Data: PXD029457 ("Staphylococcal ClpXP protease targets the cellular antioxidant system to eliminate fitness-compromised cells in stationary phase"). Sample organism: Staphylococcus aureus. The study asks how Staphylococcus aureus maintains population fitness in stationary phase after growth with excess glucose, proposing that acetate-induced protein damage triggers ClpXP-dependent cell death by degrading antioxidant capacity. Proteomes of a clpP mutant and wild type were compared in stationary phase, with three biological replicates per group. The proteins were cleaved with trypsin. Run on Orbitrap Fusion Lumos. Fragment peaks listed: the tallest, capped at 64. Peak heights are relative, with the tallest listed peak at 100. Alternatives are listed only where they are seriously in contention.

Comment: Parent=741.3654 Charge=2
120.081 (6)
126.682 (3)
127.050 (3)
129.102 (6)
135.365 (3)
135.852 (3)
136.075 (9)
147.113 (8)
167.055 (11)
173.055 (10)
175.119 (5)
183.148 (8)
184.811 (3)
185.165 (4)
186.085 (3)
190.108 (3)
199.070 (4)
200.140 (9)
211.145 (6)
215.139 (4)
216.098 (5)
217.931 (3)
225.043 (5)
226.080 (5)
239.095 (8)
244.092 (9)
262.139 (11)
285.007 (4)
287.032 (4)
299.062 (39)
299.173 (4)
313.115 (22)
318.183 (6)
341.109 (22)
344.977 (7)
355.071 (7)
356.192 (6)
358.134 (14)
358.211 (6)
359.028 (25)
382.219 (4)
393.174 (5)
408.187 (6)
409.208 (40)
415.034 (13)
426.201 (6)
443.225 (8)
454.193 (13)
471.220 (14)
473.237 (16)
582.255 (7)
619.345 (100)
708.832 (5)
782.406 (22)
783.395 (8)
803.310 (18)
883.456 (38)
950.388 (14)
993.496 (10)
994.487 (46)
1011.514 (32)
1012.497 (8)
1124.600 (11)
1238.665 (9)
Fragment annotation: y1 +K (147.113), y2 +D (262.139), y3 +F (409.208), y5 +PI (619.345), y6 +Y (782.406), y7 +T (883.456), y8 +Q (1011.514), y9 +L (1124.600), b2 +N[Deamidated]G (173.055), b3 +A (244.092), b4 +N (358.134), b5 +L (471.220), y1-H2O (129.102), y8-H2O (993.496), y8-NH3 (994.487), b3-H2O (226.080), b4-NH3 (341.109), b5-NH3 (454.193), b6-NH3 (582.255), a3 (216.098), a5 (443.225), internal PI-CO (183.148), internal PI (211.145), internal ANL (299.173), internal NLQ (356.192), internal PIF (358.211), internal QTY (393.174), internal PIFD (473.237), imm(F) (120.081), imm(Y) (136.075)
Top hit: N[Deamidated]GANLQTYPIFDK
Chance of being right: 95%
Could also be: none in contention
Monoisotopic mass: 1480.7198 Da
Share of listed intensity explained: 64%